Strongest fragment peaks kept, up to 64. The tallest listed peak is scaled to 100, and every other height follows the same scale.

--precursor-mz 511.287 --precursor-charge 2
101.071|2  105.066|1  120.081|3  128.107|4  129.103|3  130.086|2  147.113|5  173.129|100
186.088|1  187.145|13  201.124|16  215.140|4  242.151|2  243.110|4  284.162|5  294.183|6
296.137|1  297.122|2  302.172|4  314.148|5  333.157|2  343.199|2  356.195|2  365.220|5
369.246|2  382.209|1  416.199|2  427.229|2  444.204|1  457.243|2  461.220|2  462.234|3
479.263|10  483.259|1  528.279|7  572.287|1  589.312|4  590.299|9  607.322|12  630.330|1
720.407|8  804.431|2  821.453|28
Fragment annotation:
- 147.113: y1+
- 294.183: y2+
- 365.220: y3+
- 479.263: y4+
- 607.322: y5+
- 720.407: y6+
- 821.453: y7+
- 201.124: b2+
- 302.172: b3+
- 129.103: y1-H2O+
- 130.086: y1-NH3+
- 462.234: y4-NH3+
- 590.299: y5-NH3+
- 804.431: y7-NH3+
- 284.162: b3-H2O+
- 173.129: a2+
- 186.088: internal NA
- 187.145: internal IT-CO
- 215.140: internal IT
- 242.151: internal LQ
- 243.110: internal QN
- 314.148: internal QNA
- 333.157: internal NAF
- 343.199: internal TLQ
- 356.195: internal LQN
- 427.229: internal LQNA
- 457.243: internal TLQN
- 101.071: imm(Q)
- 120.081: imm(F)
Sequences that fit: {"SITLQNAFK": "very high, 99%"}
Elemental formula: C46H76N12O14
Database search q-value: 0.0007
From protein: Cell division protein FtsZ (ftsZ, D5RBA6)
Position in protein: 173-181
Species: Fusobacterium nucleatum
Neutral mass: 1020.559 Da

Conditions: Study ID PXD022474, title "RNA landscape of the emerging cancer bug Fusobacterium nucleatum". The biological source of the sample is Fusobacterium nucleatum subsp. nucleatum ATCC 23726. Experimental condition: strain: ATCC 23726. The proteins were cleaved with trypsin. Instrument: Orbitrap Fusion (fragmentation by HCD).